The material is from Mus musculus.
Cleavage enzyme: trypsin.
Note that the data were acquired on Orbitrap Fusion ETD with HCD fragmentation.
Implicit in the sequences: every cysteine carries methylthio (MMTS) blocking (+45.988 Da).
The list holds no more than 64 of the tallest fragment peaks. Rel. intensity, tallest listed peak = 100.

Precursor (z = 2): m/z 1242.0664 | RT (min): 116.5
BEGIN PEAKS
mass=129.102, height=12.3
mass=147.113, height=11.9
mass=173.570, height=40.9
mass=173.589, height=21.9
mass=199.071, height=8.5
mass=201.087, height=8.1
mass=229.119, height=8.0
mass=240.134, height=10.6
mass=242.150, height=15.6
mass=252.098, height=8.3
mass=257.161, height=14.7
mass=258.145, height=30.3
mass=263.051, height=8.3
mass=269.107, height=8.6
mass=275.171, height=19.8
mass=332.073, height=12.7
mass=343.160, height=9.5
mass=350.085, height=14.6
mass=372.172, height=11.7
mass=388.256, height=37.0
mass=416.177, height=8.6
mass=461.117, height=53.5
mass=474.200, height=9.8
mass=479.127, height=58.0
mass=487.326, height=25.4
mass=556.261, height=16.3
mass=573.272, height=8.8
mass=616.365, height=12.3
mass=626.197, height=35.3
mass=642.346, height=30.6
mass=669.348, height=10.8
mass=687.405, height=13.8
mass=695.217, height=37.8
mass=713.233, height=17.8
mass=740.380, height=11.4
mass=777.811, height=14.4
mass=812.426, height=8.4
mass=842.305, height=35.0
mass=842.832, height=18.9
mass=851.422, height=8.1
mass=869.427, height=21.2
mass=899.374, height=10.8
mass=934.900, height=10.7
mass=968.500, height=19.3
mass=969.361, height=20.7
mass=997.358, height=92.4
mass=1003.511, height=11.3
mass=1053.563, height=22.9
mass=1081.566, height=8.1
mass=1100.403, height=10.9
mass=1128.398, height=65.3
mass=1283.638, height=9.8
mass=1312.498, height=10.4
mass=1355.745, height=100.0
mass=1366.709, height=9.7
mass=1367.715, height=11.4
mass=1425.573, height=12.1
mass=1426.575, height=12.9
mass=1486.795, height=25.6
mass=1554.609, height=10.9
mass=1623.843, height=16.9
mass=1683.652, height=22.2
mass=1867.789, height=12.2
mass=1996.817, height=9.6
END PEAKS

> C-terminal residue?
Lysine, symbol K.

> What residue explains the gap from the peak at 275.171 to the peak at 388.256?
Subtraction gives 113.085, which matches the residue mass of leucine or isoleucine (L/I) (113.084).

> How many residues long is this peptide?
Peptide length = 21 residues.

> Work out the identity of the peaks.
  147.113 y1
  275.171 y2
  388.256 y3
  487.326 y4
  616.365 y5
  687.405 y6
  1355.745 y12
  1486.795 y13
  1623.843 y14
  812.426 y14^2
  263.051 b2
  350.085 b3
  479.127 b4
  626.197 b5
  713.233 b6
  997.358 b8
  1128.398 b9
  1425.573 b12
  1554.609 b13
  777.811 b13^2
  1683.652 b14
  1867.789 b16
  1996.817 b17
  129.102 y1-H2O
  257.161 y2-H2O
  258.145 y2-NH3
  332.073 b3-H2O
  461.117 b4-H2O
  695.217 b6-H2O
  969.361 a8
  1100.403 a9
  201.087 int AE
  229.119 int EV
  242.150 int LQ
  269.107 int HM
  416.177 int FHM
  556.261 int PSLEE
  669.348 int PSLEEL
  1426.575 b12+i

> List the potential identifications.
[Acetyl]-ACSEFSFHMPSLEELAEVLQK, near certain, 99%

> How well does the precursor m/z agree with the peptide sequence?
The deviation from the calculated m/z of 1242.0682 is -1.5 ppm.